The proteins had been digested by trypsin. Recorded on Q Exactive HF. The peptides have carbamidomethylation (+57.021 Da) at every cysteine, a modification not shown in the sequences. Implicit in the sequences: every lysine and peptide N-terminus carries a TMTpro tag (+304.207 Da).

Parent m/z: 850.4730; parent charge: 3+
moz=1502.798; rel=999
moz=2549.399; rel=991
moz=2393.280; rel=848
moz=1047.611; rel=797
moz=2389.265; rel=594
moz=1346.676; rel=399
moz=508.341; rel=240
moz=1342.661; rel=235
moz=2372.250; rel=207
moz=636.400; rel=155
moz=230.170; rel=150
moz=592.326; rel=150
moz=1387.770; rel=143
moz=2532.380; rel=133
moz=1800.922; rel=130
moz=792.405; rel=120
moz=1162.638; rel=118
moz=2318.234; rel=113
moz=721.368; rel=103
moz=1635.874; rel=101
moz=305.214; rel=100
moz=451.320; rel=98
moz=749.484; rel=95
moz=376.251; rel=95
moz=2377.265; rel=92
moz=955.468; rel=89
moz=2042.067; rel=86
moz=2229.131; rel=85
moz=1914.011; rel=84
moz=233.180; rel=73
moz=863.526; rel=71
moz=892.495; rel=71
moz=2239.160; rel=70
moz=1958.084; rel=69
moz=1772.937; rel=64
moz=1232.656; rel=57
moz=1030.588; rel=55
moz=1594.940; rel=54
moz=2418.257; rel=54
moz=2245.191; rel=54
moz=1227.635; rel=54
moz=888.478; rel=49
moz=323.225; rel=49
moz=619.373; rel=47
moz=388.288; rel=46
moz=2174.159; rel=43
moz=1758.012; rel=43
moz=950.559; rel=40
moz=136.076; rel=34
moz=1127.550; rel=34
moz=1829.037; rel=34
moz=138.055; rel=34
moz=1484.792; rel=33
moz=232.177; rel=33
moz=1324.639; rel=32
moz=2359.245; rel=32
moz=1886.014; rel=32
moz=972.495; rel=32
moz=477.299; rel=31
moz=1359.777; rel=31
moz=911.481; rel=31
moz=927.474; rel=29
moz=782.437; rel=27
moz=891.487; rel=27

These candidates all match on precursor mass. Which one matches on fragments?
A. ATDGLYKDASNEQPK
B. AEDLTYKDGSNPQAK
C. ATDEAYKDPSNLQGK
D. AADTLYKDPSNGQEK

(C)

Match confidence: 99%
Fragment assignments: Y immonium 136.076 | whole tag 305.214 | b1 376.251 | y1 451.320 | b2 477.299 | y2 508.341 | b3 592.326 | y3-NH3 619.373 | y3 636.400 | b4 721.368 | y4 749.484 | internal AYKD 782.437 | b5 792.405 | y5 863.526 | a6 927.474 | y6 950.559 | b6 955.468 | y7-NH3 1030.588 | y7 1047.611 | y8 1162.638 | a7 1359.777 | b7 1387.770 | b8-H2O 1484.792 | b8 1502.798 | y9 1594.940 | y10 1758.012 | a11 1772.937 | b11 1800.922 | y11 1829.037 | a12 1886.014 | b12 1914.011 | y12 1958.084 | b13 2042.067 | y14 2174.159 | prec 2549.399